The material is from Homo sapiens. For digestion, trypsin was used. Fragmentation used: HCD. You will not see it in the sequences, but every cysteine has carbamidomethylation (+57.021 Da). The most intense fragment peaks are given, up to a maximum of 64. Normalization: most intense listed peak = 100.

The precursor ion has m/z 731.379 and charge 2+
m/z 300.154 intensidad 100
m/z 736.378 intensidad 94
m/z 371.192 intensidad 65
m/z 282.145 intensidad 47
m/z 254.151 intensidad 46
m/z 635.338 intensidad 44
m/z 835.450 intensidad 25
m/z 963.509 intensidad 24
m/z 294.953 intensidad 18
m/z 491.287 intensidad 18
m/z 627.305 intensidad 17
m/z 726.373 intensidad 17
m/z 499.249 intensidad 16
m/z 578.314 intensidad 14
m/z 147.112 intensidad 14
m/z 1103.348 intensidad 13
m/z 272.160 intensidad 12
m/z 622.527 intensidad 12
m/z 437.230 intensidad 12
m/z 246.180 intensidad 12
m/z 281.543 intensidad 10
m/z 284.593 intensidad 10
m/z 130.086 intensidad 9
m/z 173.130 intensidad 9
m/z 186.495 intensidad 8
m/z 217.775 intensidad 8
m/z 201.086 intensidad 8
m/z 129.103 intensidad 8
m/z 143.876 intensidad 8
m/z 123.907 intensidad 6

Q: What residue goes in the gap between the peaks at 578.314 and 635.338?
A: The difference is 57.024, which corresponds to glycine (G), residue mass 57.021.

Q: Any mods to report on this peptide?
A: Yes. The peptide carries the following: acetylation on the N-terminus.

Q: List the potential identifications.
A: [Acetyl]-GTVAQQVTGSSGTVK
Estimated confidence: secure, 99%
Alternatives: nothing close

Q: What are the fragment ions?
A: 147.112 y1, 246.180 y2, 491.287 y5, 578.314 y6, 635.338 y7, 736.378 y8, 835.450 y9, 963.509 y10, 201.086 b2, 300.154 b3, 371.192 b4, 499.249 b5, 627.305 b6, 726.373 b7, 129.103 y1-H2O, 130.086 y1-NH3, 282.145 b3-H2O, 272.160 a3

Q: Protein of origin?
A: DNA repair protein RAD51 homolog 4 (RAD51D, O75771), residues 187 to 201.